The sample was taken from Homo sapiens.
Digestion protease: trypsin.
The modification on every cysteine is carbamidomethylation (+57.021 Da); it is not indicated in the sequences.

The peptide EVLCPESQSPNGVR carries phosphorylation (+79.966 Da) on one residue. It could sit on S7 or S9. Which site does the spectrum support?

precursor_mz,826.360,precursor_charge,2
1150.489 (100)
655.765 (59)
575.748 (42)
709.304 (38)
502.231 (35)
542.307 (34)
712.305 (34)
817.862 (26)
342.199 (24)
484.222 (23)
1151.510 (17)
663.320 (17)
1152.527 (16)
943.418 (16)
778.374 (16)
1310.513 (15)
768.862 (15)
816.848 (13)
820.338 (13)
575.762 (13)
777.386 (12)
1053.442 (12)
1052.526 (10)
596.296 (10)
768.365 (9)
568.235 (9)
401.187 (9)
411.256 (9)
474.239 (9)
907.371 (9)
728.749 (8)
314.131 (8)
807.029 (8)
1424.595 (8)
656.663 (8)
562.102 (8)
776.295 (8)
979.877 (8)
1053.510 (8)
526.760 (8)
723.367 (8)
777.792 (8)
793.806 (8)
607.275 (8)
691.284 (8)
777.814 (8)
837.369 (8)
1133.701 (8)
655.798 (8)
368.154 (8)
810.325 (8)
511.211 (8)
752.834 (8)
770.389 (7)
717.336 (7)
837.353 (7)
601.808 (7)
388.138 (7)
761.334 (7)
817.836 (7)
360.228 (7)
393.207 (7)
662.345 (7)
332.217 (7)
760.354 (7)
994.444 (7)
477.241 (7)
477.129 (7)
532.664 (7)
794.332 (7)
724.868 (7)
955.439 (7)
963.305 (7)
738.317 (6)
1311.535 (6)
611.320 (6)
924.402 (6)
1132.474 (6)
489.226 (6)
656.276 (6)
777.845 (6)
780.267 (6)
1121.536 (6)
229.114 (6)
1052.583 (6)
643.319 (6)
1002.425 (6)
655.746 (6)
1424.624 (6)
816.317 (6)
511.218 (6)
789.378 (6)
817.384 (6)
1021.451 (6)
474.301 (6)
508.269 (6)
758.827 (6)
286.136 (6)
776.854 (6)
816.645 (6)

The modification is placed on S9, which gives EVLCPESQS(+79.97)PNGVR. Judged by y6 at 709.304, y7 at 837.369 and b8 at 943.418, the fit is to S9 and not to S7.

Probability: 99%
Peak annotations:
mz,ion
229.114,b2
342.199,b3
474.239,a4
484.222,b4-18
502.231,b4
526.760,y10-98^2
542.307,y5
575.748,y10^2
611.320,y6-98
655.765,y11^2
663.320,y12-98^2
691.284,y6-18
709.304,y6
712.305,y12^2
752.834,y13-18^2
777.386,precursor-98^2
817.836,precursor-17^2
820.338,y7-17
837.369,y7
907.371,y8-17
924.402,y8
943.418,b8
1052.526,y10-98
1053.442,y9
1132.474,y10-18
1150.489,y10
1310.513,y11